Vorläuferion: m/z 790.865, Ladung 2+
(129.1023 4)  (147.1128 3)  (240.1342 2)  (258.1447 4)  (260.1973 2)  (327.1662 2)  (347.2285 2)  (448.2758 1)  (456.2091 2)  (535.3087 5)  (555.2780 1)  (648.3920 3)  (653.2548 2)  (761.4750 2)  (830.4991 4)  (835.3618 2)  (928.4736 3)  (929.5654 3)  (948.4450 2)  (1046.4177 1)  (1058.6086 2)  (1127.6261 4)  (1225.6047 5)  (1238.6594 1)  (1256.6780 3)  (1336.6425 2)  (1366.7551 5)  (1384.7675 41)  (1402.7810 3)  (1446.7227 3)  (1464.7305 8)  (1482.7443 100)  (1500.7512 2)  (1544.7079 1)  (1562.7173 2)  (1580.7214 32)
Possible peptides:
1) KES(+79.97)EVS(+79.97)LLSTSIK - very high
Chemical formula: C61H111N15O29P2
Calculated mass: 1579.7147 Da
Matched intensity: 34%
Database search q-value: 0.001
From protein: C2H2-type domain-containing protein (A0A913WR27)
Protein's organism: Exaiptasia diaphana
Precursor neutral mass: 1579.715 Da
Order not shown by the fragments: K1-E2, S3-V5
Annotated peaks: {"147.1128": "y1 +K", "260.1973": "y2 +I", "347.2285": "y3 +S", "448.2758": "y4 +T", "535.3087": "y5 +S", "648.3920": "y6 +L", "761.4750": "y7 +L", "928.4736": "y8 +S(+79.97)", "258.1447": "b2 +KE", "653.2548": "b5 +S(+79.97)EV", "1046.4177": "b8 +S(+79.97)LL", "129.1023": "y1-H2O", "830.4991": "y8-H3PO4", "929.5654": "y9-H3PO4", "1058.6086": "y10-H3PO4", "1225.6047": "y11-H3PO4", "240.1342": "b2-H2O", "327.1662": "b3-H3PO4", "456.2091": "b4-H3PO4", "555.2780": "b5-H3PO4", "835.3618": "b7-H3PO4", "948.4450": "b8-H3PO4", "1336.6425": "b12-H3PO4", "1580.7214": "parent"}

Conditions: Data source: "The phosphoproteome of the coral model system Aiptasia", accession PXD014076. Organism(s): Exaiptasia diaphana. Experimental condition: material: whole anemones; extract: TiO2 phosphopeptide enrichment after high pH fractionation. Protease used: trypsin. Fragment m/z values are singly charged equivalents where a charge could be assigned, and as recorded otherwise.